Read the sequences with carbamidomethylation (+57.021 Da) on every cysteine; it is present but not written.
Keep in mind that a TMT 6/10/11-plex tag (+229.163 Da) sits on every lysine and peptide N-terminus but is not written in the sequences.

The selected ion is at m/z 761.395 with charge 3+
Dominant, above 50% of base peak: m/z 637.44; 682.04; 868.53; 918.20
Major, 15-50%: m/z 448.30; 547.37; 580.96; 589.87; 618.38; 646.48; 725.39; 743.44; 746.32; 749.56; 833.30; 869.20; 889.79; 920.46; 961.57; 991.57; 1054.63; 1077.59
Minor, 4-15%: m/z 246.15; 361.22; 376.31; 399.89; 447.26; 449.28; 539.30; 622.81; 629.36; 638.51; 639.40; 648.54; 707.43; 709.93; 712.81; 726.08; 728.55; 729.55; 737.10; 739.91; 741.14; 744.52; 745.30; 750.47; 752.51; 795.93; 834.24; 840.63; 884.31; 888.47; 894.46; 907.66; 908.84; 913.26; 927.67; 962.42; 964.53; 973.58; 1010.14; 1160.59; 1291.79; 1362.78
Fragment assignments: 246.15 -> y2; 361.22 -> y3; 448.30 -> y4; 449.28 -> y4 isotope; 539.30 -> b8++; 547.37 -> y5; 589.87 -> b9++; 618.38 -> y6; 629.36 -> b4; 637.44 -> b10-H2O++; 646.48 -> b10++; 682.04 -> b11++; 725.39 -> b12++; 746.32 -> y7; 833.30 -> y8 or b14++; 868.53 -> b15++; 918.20 -> b16++; 920.46 -> y9; 961.57 -> b17++ or y19-H2O++; 964.53 -> b7; 973.58 -> y10-H2O; 991.57 -> y10; 1010.14 -> b18-H2O++; 1054.63 -> b19++; 1077.59 -> b8; 1160.59 -> b9-H2O; 1291.79 -> b10; 1362.78 -> b11
Proposed peptide: LGNDFMGITLASSQAVSN(+0.98)AR - fairly high
Modifications: deamidation on N18; Formula: C94[13C]4H161N26[15N]O33S; Monoisotopic mass: 2281.1575 Da; Share of listed intensity explained: 68%; Source protein: Glyoxalase domain-containing protein 4 (GLOD4, Q9HC38); Organism: Homo sapiens; Residues the ladder does not order: L1-D4, F5-G7

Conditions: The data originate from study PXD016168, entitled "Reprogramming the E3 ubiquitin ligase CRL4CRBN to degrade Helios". The biological material was derived from Homo sapiens. Conditions of this sample: run type: fraction series; strain: Jurkat; material: cells; health: T-cell acute lymphoblastic leukemia cell line; time: 4 hours; tmt channels: vehicle (DMSO) x3, ALV1 1 µM, ALV2 1 µM; fraction: 24. Proteins were digested with trypsin. Setup: Orbitrap Fusion Lumos, CID. Fragments were measured at unit resolution, so match them within 0.5 m/z.